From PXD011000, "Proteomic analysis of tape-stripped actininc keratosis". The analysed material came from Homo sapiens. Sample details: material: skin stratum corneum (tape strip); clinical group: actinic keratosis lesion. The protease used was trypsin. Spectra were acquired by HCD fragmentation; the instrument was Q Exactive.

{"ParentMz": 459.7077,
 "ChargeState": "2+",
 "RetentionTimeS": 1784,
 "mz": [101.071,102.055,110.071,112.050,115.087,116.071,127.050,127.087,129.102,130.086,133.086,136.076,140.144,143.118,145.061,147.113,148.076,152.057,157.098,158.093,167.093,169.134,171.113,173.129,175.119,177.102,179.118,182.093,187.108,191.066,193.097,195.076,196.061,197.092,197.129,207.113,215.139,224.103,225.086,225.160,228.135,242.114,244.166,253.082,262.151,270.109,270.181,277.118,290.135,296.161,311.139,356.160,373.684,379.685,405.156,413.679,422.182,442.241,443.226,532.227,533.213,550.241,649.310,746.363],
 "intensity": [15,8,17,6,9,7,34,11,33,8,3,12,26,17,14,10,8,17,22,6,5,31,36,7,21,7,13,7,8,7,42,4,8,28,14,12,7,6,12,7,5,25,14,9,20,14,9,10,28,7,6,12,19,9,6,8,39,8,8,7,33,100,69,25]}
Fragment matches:
m/z 550.241: y4
m/z 649.310: y5
m/z 422.182: y3
m/z 533.213: y4-NH3
m/z 242.114: a2
m/z 746.363: y6
m/z 175.119: y1
m/z 262.151: y2
m/z 373.684: y6^2+
m/z 101.071: immonium Q
m/z 270.109: b2
m/z 145.061: a1
m/z 532.227: y4-H2O
m/z 405.156: y3-NH3
m/z 158.093: y1-NH3
Best candidate: (cam)-DPVQC(cam)SR
Confidence in the match: 0.80
Could also be: D(cam)PVQC(cam)SR (0.05)
Source protein: Parkinson disease protein 7 (PARK7, Q99497)